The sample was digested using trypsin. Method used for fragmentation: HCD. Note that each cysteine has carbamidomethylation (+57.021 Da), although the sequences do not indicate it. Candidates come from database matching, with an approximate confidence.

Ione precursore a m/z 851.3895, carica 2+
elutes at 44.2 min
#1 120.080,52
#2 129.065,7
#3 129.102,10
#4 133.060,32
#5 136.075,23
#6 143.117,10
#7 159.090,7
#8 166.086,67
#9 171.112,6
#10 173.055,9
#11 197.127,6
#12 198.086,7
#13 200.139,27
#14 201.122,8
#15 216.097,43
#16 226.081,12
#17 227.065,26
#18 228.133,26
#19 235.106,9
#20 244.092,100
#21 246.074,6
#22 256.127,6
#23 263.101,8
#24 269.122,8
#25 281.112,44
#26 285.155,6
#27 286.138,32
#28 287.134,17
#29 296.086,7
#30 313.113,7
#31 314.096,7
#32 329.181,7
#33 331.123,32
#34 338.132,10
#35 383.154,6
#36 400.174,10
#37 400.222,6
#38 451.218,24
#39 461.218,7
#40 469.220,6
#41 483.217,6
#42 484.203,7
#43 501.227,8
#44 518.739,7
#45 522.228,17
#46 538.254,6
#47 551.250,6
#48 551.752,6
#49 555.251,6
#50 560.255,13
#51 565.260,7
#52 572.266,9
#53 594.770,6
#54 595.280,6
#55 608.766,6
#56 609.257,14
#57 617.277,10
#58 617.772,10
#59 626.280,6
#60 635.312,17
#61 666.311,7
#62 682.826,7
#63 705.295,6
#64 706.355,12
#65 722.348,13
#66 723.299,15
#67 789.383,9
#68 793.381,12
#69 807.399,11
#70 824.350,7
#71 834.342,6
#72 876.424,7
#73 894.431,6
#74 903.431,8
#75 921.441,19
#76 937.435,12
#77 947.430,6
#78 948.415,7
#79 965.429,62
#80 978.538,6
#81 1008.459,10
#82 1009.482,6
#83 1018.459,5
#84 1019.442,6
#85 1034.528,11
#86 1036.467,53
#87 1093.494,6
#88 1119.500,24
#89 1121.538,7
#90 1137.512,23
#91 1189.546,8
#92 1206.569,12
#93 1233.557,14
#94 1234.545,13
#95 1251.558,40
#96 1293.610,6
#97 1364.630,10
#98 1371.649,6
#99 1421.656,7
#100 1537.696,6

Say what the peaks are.
166.09: y1; 281.11: y2; 338.13: y3; 451.22: y4; 565.26: y5; 666.31: y6; 1371.65: y13; 244.09: b2; 331.12: b3; 723.30: b7; 965.43: b9; 483.22: b9^2; 1036.47: b10; 518.74: b10^2; 1137.51: b11; 1251.56: b12; 626.28: b12^2; 1364.63: b13; 682.83: b13^2; 1421.66: b14; 263.10: y2-H2O; 226.08: b2-H2O; 227.07: b2-NH3; 313.11: b3-H2O; 314.10: b3-NH3; 705.30: b7-H2O; 834.34: b8-H2O; 947.43: b9-H2O; 1018.46: b10-H2O; 1019.44: b10-NH3; 1119.50: b11-H2O; 560.26: b11-H2O^2; 1233.56: b12-H2O; 617.28: b12-H2O^2; 617.77: b12-NH3^2; 216.10: a2; 937.44: a9; 143.12: int LG-CO; 171.11: int LG; 173.06: int GD; 200.14: int NL-CO; 228.13: int NL; 256.13: int SPA; 269.12: int ATN-H2O; 285.16: int NLG; 286.14: int LGD; 287.13: int ATN; 329.18: int TNL; 522.23: int PASHE; 635.31: int PASHEI; 120.08: imm F

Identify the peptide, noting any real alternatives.
1. DQSPASHEIATNLGDF, probability 99%

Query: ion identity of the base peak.
The ion at m/z 244.092 is b2, corresponding to the first 2 residues (DQ), charge 1+.

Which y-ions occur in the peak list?
y1, y2, y3, y4, y5, y6 and y13.

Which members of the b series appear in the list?
b2, b3, b7, b9, b10, b11, b12, b13 and b14.